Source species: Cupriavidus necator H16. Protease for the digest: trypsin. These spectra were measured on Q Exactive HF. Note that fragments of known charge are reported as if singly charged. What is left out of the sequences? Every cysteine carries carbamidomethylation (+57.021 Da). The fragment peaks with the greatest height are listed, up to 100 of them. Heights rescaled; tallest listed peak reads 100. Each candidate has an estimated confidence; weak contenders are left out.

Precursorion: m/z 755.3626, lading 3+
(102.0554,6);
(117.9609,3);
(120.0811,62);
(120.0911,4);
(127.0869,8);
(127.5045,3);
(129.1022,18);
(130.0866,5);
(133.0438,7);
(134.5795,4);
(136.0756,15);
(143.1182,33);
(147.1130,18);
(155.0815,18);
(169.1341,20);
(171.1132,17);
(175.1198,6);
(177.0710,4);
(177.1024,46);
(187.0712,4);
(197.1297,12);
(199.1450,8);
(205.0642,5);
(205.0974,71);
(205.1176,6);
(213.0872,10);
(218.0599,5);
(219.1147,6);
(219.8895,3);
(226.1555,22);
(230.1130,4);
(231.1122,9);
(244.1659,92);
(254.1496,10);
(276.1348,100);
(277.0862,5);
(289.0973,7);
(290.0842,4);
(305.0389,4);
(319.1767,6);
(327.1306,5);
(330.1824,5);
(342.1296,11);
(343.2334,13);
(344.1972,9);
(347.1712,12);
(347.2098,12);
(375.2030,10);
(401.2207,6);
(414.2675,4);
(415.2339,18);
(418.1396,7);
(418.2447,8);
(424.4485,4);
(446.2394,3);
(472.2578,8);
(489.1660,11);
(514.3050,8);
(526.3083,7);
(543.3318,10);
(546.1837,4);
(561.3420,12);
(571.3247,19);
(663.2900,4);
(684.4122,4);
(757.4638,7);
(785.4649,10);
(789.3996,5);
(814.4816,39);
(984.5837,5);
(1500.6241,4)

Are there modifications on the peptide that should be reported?
Yes. Modification entry: oxidation on M12.

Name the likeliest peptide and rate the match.
1. GFAVAGCEPDEM(+15.99)GIGPVFAVPK | very high

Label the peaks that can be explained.
E immonium = 102.0554 | F immonium = 120.0811 | int. GP-CO = 127.0869 | y1-H2O = 129.1022 | y1-NH3 = 130.0866 | C(cam) immonium = 133.0438 | int. AV-CO = 143.1182 | y1 = 147.1130 | int. GP = 155.0815 | int. PV-CO = 169.1341 | int. AV = 171.1132 | int. M(+15.99)G-CO = 177.0710 | a2 = 177.1024 | int. PV = 197.1297 | int. M(+15.99)G = 205.0642 | b2 = 205.0974 | int. PD = 213.0872 | int. GC = 218.0599 | int. FA = 219.1147 | y2-H2O = 226.1555 | y2 = 244.1659 | int. GPV = 254.1496 | b3 = 276.1348 | int. EM(+15.99) = 277.0862 | int. AGC = 289.0973 | int. EPD = 342.1296 | y3 = 343.2334 | int. PVF = 344.1972 | a4 = 347.2098 | b4 = 375.2030 | int. GPVF = 401.2207 | y4 = 414.2675 | int. PVFA = 415.2339 | int. AGCE = 418.1396 | a5 = 418.2447 | b5 = 446.2394 | int. PDEM(+15.99) = 489.1660 | int. PVFAV = 514.3050 | int. PDEM(+15.99)G = 546.1837 | y5 = 561.3420 | b7 = 663.2900 | y7 = 757.4638 | y8 = 814.4816 | y10 = 984.5837

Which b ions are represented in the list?
b2, b3, b4, b5 and b7.

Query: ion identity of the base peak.
That peak, m/z 276.1348, is b3: the first 3 residues (GFA), charge 1+.

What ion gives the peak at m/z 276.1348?
The ion b3 gives the peak at m/z 276.1348; it corresponds to the first 3 residues (GFA), charge 1+.